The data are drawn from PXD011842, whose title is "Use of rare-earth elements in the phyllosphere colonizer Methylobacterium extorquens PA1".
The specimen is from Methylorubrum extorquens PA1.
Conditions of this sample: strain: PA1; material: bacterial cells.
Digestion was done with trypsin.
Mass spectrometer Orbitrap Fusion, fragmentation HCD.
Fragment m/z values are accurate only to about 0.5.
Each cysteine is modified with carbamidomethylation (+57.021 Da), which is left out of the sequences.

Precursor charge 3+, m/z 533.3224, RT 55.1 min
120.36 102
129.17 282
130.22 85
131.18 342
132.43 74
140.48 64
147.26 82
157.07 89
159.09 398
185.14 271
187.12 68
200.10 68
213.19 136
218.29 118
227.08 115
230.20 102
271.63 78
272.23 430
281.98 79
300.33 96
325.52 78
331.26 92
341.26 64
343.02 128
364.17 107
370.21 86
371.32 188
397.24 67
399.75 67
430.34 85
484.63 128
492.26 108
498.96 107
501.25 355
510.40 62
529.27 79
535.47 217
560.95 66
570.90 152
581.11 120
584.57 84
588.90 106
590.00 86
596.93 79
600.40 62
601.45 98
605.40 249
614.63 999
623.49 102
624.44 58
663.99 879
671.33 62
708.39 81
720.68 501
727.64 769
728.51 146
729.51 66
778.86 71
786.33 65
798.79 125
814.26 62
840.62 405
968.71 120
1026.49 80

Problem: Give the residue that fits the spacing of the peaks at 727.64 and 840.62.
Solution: Taking the difference yields 112.98, in agreement with leucine or isoleucine (L/I), residue mass 113.08.

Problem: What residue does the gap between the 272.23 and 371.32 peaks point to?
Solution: Peak-to-peak difference 99.09; matches valine (V), residue mass 99.07.

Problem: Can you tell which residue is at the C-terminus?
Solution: The residue is lysine (K).

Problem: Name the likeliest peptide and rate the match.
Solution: SALVSATKLPEAVIAK (99%)

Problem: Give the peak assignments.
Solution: 147.26 (y1); 218.29 (y2); 331.26 (y3); 430.34 (y4); 501.25 (y5); 727.64 (y7); 840.62 (y8); 535.47 (y10++); 570.90 (y11++); 614.63 (y12++); 663.99 (y13++); 720.68 (y14++); 159.09 (b2); 272.23 (b3); 371.32 (b4); 529.27 (b6); 129.17 (y1-H2O); 605.40 (y12-H2O++); 131.18 (a2); 968.71 (y9 or b10); 728.51 (y7 isotope)

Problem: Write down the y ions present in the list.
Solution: y1, y2, y3, y4, y5, y7, y8, y10, y11, y12, y13 and y14.

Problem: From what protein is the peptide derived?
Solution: Putative aliphatic sulfonates-binding protein (TK0001_6185, A0A2N9AZJ0), residues 252 to 267.

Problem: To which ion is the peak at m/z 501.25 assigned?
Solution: m/z 501.25 is labelled y5, which refers to the last 5 residues (AVIAK), charge 1+.

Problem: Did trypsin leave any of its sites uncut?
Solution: It contains 1, located after K8.